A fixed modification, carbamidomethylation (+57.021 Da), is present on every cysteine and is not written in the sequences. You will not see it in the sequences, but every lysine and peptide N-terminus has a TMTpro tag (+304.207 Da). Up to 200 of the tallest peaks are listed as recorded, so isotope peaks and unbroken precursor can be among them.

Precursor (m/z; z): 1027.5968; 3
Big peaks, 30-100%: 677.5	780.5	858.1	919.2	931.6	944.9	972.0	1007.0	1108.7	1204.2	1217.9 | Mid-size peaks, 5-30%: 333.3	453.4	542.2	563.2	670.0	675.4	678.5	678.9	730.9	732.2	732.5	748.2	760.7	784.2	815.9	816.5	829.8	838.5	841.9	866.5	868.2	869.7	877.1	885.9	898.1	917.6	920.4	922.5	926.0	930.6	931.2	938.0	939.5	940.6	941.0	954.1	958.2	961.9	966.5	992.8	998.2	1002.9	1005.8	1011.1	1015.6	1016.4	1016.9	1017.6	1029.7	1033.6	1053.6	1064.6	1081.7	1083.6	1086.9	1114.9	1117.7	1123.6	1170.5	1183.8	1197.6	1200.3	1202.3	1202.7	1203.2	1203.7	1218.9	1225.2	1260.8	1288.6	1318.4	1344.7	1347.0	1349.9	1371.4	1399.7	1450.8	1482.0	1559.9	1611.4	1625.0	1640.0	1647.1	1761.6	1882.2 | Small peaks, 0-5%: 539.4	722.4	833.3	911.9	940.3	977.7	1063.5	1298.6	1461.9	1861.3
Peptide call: DKPMGPLLVATFWPELPEK 99%
Elemental formula: C127[13C]21H233N25[15N]6O36S
Calculated monoisotopic mass: 3079.7602 Da
Mass error: +2.7 ppm
Intensity explained: 18%
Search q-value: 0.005
Measured neutral mass: 3079.769 Da
Order not shown by the fragments: D1-L8, E15-L16, P17-K19
Fragment matches:
| m/z | ion |
|---|---|
| 675.4 | y8 2+ |
| 677.5 | y3 |
| 678.5 | y3 iso1 |
| 730.9 | b8 2+ |
| 780.5 | b9 2+ |
| 815.9 | b10 2+ |
| 866.5 | b11 2+ |
| 931.2 | b12-H2O 2+ |
| 1016.4 | y6 |
| 1033.6 | b13 2+ |
| 1081.7 | b14 2+ |
| 1202.7 | y7 |
| 1203.2 | b16 2+ |
| 1349.9 | y8 |
| 1450.8 | y9 |
| 1559.9 | b9 |

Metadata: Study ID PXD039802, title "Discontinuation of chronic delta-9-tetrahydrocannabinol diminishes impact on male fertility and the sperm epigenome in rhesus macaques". The sample analysed here came from Macaca mulatta. For digestion, trypsin was used. Mass spectrometer used: Orbitrap Fusion. Fragment masses are of low resolution, good to about 0.5 m/z.